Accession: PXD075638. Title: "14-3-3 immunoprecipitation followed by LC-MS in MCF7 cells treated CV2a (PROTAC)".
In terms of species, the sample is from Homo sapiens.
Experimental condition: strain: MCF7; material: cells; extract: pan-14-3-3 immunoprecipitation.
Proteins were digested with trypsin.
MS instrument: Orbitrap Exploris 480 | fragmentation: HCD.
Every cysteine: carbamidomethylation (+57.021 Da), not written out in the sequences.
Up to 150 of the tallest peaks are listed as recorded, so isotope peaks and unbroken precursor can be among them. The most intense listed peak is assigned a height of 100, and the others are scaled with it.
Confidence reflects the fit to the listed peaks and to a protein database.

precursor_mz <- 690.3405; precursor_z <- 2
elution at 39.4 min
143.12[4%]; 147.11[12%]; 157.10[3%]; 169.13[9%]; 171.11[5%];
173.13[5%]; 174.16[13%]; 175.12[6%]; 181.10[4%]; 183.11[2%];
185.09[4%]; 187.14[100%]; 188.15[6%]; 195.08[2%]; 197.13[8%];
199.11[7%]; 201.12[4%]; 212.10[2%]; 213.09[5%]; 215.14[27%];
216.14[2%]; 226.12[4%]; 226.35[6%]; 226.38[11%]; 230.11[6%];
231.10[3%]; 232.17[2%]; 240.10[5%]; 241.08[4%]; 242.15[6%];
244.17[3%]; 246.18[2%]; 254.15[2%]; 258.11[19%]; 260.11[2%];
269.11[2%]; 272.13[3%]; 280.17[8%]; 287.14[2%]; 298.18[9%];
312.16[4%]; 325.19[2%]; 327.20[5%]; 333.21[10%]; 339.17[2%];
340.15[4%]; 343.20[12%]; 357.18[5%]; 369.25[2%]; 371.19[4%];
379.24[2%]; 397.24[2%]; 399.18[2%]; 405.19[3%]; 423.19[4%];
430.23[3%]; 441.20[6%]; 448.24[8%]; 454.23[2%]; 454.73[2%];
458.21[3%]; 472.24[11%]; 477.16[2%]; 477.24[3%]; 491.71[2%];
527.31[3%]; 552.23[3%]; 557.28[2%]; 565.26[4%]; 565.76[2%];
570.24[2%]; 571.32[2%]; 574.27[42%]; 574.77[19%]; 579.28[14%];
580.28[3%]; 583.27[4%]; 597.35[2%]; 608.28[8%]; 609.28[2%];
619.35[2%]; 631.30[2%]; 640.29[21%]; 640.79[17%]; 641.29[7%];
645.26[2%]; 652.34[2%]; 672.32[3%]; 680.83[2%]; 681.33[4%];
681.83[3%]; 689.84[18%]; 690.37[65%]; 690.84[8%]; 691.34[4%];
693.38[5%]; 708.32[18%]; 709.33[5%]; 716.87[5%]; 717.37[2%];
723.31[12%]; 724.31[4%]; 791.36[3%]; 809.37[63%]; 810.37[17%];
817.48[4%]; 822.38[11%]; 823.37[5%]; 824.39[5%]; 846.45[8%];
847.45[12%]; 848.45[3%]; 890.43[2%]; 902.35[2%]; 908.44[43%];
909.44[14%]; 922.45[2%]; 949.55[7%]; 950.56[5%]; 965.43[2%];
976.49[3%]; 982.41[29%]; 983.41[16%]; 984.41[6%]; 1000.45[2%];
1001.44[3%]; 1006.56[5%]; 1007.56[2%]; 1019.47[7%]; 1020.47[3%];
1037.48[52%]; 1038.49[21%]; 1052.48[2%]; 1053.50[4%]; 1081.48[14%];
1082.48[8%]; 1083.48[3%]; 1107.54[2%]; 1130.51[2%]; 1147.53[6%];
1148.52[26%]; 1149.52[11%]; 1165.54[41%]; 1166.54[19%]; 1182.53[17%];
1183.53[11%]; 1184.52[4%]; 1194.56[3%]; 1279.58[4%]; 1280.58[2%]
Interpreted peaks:
m/z 187.14: a2
m/z 809.37: y7
m/z 1037.48: y9
m/z 908.44: y8
m/z 574.27: y10-18^2+
m/z 1165.54: y10
m/z 215.14: b2
m/z 1148.52: y10-17
m/z 1038.49: y9 M+1
m/z 1166.54: y10 M+1
m/z 258.11: internal QE
m/z 574.77: y10-18^2+ M+1
m/z 708.32: y6
m/z 810.37: y7 M+1
m/z 579.28: y5
m/z 909.44: y8 M+1
m/z 147.11: y1
m/z 343.20: b3
m/z 472.24: b4
m/z 1149.52: y10-17 M+1
m/z 333.21: y3
m/z 448.24: y4
m/z 197.13: b2-18
m/z 1019.47: y9-18
m/z 242.15: internal LQ
m/z 188.15: a2 M+1
m/z 230.11: internal QE-28
m/z 1147.53: y10-18
m/z 357.18: internal QEV
m/z 173.13: internal VT-28
m/z 213.09: internal TE-18
m/z 240.10: internal QE-18
m/z 709.33: y6 M+1
m/z 583.27: y10^2+
m/z 201.12: internal VT
m/z 681.33: prec-18^2+
m/z 371.19: internal LQE
m/z 231.10: internal TE
m/z 580.28: y5 M+1
m/z 791.36: y7-18
m/z 681.83: prec-18^2+ M+1
m/z 1020.47: y9-18 M+1
m/z 405.19: y7^2+
m/z 430.23: y4-18
m/z 246.18: y2
m/z 454.73: y8^2+
m/z 454.23: b4-18
m/z 339.17: internal QEV-18
m/z 183.11: internal VT-18
m/z 325.19: b3-18
m/z 890.43: y8-18
m/z 477.16: internal TEMD
Putative peptide: TLQEVTEMDSVK (0.99)
Mods: none | Elemental formula: C57H98N14O23S | Calculated mass: 1378.6650 Da | Mass error: +1.1 ppm | Intensity explained: 55% | Cleavages seen: 10 of 11 | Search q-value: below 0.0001 | Protein match: Epiplakin (EPPK1, P58107) | Species: Homo sapiens | Observed mass: 1378.666 Da
Likely also present: VPTVCVDMSTNR/2 at m/z 689.83, with y1 175.12, b3 298.18, b4 397.24, y4 477.24, b5 557.28, y5 608.28, y6 723.31, y7 822.38, y8 982.41, y9 1081.48, y10 1182.53, y11 1279.58